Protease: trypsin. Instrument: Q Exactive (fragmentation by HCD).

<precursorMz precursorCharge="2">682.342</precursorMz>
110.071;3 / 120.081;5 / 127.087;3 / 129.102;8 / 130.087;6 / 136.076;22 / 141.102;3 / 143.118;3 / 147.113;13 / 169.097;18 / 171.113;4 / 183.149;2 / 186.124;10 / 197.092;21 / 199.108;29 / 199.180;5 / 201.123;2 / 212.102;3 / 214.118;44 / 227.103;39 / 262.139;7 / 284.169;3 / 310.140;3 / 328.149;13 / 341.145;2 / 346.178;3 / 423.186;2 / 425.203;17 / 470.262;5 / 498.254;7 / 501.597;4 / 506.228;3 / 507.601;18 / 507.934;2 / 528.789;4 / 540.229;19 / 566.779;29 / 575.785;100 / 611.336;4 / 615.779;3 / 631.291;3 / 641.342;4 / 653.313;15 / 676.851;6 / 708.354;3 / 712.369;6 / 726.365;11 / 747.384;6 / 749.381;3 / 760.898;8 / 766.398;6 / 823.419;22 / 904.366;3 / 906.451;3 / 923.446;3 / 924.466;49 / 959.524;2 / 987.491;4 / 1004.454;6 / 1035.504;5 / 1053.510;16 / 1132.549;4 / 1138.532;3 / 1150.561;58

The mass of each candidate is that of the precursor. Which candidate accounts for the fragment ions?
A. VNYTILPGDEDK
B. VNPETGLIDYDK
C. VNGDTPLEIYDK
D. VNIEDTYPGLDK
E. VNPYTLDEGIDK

Candidate B. Totals of matched b and y ions: 6 for A, 12 for B, 6 for C, 5 for D and 6 for E.

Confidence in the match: 99%
Peak identities:
129.102,y1-H2O
130.087,y1-NH3
136.076,immonium Y
143.118,int GL-CO
147.113,y1
171.113,int GL
186.124,a2
197.092,b2-NH3
199.108,int PE-CO
212.102,int NP
214.118,b2
227.103,int PE
262.139,y2
310.140,int PET-H2O
328.149,int PET
341.145,int NPE
423.186,b4-NH3
425.203,y3
498.254,int PETGL
540.229,y4
566.779,y10-H2O²⁺
575.785,y10²⁺
611.336,int PETGLI
653.313,y5
766.398,y6
823.419,y7
906.451,y8-H2O
924.466,y8
1035.504,y9-H2O
1053.510,y9
1132.549,y10-H2O
1150.561,y10